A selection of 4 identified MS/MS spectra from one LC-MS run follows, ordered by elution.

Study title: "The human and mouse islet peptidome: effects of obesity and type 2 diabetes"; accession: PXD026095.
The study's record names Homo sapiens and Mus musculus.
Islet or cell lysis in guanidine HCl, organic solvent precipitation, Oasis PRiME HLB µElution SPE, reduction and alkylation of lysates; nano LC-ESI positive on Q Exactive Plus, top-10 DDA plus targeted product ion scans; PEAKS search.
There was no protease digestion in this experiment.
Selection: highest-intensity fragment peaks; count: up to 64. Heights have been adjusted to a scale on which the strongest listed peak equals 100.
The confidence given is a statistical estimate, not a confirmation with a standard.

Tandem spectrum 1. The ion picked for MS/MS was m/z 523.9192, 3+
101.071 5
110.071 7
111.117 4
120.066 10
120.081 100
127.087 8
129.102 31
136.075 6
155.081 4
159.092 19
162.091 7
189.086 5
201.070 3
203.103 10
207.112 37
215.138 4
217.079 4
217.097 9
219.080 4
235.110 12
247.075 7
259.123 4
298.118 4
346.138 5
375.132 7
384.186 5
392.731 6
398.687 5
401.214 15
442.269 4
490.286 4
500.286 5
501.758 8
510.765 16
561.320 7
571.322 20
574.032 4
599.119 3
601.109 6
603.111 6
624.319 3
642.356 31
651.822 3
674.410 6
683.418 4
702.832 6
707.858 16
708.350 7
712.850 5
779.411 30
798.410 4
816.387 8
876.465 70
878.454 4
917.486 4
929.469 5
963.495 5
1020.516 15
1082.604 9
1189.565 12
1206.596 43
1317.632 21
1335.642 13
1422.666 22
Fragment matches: [(401.214, "y3 +PRE"), (500.286, "y4 +V"), (571.322, "y5 +A"), (642.356, "y6 +A"), (779.411, "y7 +H"), (876.465, "y8 +P"), (963.495, "y9 +S"), (1020.516, "y10 +G"), (510.765, "y10++"), (1206.596, "y11 +W"), (1335.642, "y12 +E"), (235.110, "b2 +FS"), (1422.666, "b13"), (384.186, "y3-NH3"), (501.758, "y10-H2O++"), (1189.565, "y11-NH3"), (1317.632, "y12-H2O"), (217.097, "b2-H2O"), (346.138, "b3-H2O"), (702.832, "b13-H2O++"), (207.112, "a2"), (110.071, "immonium H"), (120.081, "immonium F"), (159.092, "immonium W")]
Possible peptides:
* FSEWGSPHAAVPRE 99%
Chemical formula: C71H100N20O21 | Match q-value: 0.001 | From protein: Pancreatic polypeptide prohormone (PPY, P01298)

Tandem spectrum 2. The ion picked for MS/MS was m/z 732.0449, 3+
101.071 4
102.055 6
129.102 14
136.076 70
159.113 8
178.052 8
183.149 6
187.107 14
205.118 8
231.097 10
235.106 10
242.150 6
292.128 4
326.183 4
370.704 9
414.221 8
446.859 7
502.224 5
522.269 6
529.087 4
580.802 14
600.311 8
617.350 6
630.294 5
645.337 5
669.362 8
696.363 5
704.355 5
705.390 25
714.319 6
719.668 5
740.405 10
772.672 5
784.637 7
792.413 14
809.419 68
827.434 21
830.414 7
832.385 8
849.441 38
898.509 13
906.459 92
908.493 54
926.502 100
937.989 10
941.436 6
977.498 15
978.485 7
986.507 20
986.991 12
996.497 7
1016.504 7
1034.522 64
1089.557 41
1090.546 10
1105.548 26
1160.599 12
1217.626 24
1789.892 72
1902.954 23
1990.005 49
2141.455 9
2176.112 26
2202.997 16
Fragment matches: [(205.118, "y2 +VS"), (705.390, "y7"), (792.413, "y8 +S"), (849.441, "y9 +G"), (906.459, "y10 +G"), (977.498, "y11 +A"), (1034.522, "y12 +G"), (1105.548, "y13 +A"), (669.362, "b7"), (740.405, "b8 +A"), (370.704, "b8++"), (827.434, "b9 +S"), (414.221, "b9++"), (926.502, "b10 +V"), (1089.557, "b11 +Y"), (1160.599, "b12 +A"), (580.802, "b12++"), (1217.626, "b13 +G"), (1789.892, "b20"), (1902.954, "b21 +I"), (1990.005, "b22 +S"), (187.107, "y2-H2O"), (1016.504, "y12-H2O"), (326.183, "b7-H2O++"), (809.419, "b9-H2O"), (908.493, "b10-H2O"), (600.311, "b13-H2O++"), (986.507, "b22-H2O++"), (986.991, "b22-NH3++"), (898.509, "a10"), (235.106, "YA internal"), (292.128, "YAG internal"), (136.076, "immonium Y")]
Possible peptides:
* ARPVSSAASVYAGAGGSGSRISVS 95%
Chemical formula: C91H152N30O33 | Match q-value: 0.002 | From protein: Keratin, type I cytoskeletal 18 (KRT18, P05783)

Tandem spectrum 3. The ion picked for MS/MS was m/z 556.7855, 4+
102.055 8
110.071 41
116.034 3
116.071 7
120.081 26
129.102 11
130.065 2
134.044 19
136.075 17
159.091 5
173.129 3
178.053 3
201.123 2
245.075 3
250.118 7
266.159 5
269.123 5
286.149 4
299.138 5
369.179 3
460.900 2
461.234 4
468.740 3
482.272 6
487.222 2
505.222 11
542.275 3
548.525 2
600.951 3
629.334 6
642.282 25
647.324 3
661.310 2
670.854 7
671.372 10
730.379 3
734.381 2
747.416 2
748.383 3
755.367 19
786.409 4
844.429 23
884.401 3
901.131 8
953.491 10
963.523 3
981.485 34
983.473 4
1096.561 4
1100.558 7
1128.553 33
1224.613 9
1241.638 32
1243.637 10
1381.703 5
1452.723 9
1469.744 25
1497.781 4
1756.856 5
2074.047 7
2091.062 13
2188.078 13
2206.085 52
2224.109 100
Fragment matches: [(134.044, "y1 +D"), (505.222, "y5"), (642.282, "y6 +H"), (755.367, "y7 +L"), (884.401, "y8 +E"), (983.473, "y9 +V"), (1096.561, "y10 +L"), (1243.637, "y11 +F"), (460.900, "y12+++ +H"), (461.234, "y16++++"), (286.149, "b2 +ER"), (482.272, "b4 +PV"), (629.334, "b5 +F"), (730.379, "b6 +T"), (844.429, "b7 +N"), (981.485, "b8 +H"), (1128.553, "b9 +F"), (1241.638, "b10 +L"), (670.854, "b11++ +V"), (1469.744, "b12 +E"), (2091.062, "b18"), (116.034, "y1-H2O"), (245.075, "y2-H2O"), (369.179, "y7-H2O++"), (269.123, "b2-NH3"), (1224.613, "b10-NH3"), (1452.723, "b12-NH3"), (2074.047, "b18-NH3"), (102.055, "a1"), (953.491, "a8"), (1100.558, "a9"), (2224.109, "p"), (266.159, "HK internal"), (110.071, "immonium H"), (120.081, "immonium F")]
Possible peptides:
* ERPVFTNHFLVELHKGGED 95%
Chemical formula: C100H150N28O30 | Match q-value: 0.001 | From protein: Neuroendocrine convertase 2 (PCSK2, P16519)

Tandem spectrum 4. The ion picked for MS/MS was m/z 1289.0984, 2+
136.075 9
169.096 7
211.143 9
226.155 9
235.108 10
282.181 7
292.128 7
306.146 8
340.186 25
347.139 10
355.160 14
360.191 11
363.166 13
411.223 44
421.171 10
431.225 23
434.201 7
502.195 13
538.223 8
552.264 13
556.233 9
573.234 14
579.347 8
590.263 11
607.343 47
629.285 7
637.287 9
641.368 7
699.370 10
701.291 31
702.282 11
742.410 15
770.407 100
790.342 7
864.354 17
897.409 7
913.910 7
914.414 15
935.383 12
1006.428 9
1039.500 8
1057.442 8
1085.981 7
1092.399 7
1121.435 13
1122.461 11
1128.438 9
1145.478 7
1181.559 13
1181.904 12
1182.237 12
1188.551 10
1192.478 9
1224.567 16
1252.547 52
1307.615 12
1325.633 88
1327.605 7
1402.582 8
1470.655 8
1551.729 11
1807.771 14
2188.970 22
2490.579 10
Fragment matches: [(552.264, "y5"), (1252.547, "y11"), (1807.771, "y17"), (169.096, "b2 +AP"), (282.181, "b3 +L"), (411.223, "b4 +E"), (607.343, "b6 +PV"), (770.407, "b7 +Y"), (1039.500, "b10 +PGD"), (1325.633, "b13 +NAT"), (1551.729, "b15 +PE"), (2188.970, "b20"), (1188.551, "y11-CH4SO"), (1307.615, "b13-H2O"), (579.347, "a6"), (742.410, "a7"), (211.143, "PL internal"), (235.108, "YA internal"), (292.128, "QY internal"), (306.146, "YAA internal"), (340.186, "PLE internal"), (347.139, "QM[+15.9949]A internal"), (355.160, "PEQ internal"), (360.191, "PVY internal"), (363.166, "AQY internal"), (421.171, "YAAD internal"), (434.201, "AQYA internal"), (502.195, "PEQM[+15.9949] internal"), (556.233, "PGDNAT internal"), (573.234, "PEQM[+15.9949]A internal"), (699.370, "PLEPVY internal"), (701.291, "PEQM[+15.9949]AQ internal"), (136.075, "immonium Y")]
Possible peptides:
* APLEPVYPGDNATPEQM[+15.9949]AQYAADL 90%
Chemical formula: C113H169N27O40S | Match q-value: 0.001 | From protein: Pancreatic polypeptide prohormone (PPY, P01298)